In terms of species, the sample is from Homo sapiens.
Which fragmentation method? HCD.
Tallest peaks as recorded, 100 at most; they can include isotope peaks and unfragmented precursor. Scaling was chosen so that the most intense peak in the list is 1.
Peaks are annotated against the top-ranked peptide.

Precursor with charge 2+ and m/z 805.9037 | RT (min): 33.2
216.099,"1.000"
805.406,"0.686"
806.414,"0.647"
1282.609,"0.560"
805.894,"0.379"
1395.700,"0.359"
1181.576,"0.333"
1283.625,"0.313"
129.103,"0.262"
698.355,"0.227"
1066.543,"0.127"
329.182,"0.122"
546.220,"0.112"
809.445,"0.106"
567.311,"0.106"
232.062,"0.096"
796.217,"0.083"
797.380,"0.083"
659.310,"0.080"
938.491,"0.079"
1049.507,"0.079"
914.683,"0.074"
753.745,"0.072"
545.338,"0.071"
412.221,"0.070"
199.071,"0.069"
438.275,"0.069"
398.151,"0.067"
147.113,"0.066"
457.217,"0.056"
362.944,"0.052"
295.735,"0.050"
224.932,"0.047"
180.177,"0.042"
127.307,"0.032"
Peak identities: 129.103: y1-H2O, 147.113: y1, 199.071: b2-NH3, 216.099: b2, 329.182: b3, 412.221: b4-H2O, 438.275: y3, 567.311: y4, 698.355: y11++, 797.380: precursor-NH3++, 809.445: y6, 938.491: y7, 1049.507: y8-NH3, 1066.543: y8, 1181.576: y9, 1282.609: y10, 1395.700: y11
Best match: SQLTDQELEEYKK (prob. 99%)
Formula: C69H111N17O27 | Theoretical neutral mass: 1609.7835 Da | Cleavages seen: 9 of 12 | Taxon: Homo sapiens | Observed mass: 1609.793 Da | Order not fixed by the main ion series: S1-Q2, L8-E9, Y11-K12